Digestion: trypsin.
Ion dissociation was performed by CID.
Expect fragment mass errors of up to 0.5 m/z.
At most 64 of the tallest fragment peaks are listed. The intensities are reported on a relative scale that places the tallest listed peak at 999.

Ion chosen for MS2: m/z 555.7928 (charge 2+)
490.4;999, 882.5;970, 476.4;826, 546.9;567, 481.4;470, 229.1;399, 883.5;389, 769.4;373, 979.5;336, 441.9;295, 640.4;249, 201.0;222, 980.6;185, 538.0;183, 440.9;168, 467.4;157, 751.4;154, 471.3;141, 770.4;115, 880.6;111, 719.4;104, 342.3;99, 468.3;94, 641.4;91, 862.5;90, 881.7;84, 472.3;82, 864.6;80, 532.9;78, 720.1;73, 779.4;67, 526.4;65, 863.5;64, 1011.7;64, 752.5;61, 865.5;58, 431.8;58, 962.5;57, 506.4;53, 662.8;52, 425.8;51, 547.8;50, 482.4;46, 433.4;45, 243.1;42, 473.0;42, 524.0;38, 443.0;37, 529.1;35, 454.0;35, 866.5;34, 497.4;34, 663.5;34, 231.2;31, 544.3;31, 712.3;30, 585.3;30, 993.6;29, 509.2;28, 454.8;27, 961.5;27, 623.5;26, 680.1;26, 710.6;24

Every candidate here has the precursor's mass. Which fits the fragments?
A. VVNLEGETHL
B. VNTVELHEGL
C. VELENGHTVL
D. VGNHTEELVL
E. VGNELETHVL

C - VELENGHTVL.

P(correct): 99%
Fragment ions: 231.2 y2+, 526.4 y5+, 640.4 y6+, 769.4 y7+, 882.5 y8+, 441.9 y8++, 1011.7 y9+, 506.4 y9++, 229.1 b2+, 342.3 b3+, 471.3 b4+, 585.3 b5+, 779.4 b7+, 880.6 b8+, 440.9 b8++, 979.5 b9+, 490.4 b9++, 864.6 y8-H2O+, 993.6 y9-H2O+, 862.5 b8-H2O+, 961.5 b9-H2O+, 962.5 b9-NH3+, 201.0 a2+, 751.4 y7-H2O+ or a7+, 546.9 prec-H2O++, 641.4 y6+ 13C, 770.4 y7+ 13C, 883.5 y8+ 13C, 980.6 b9+ 13C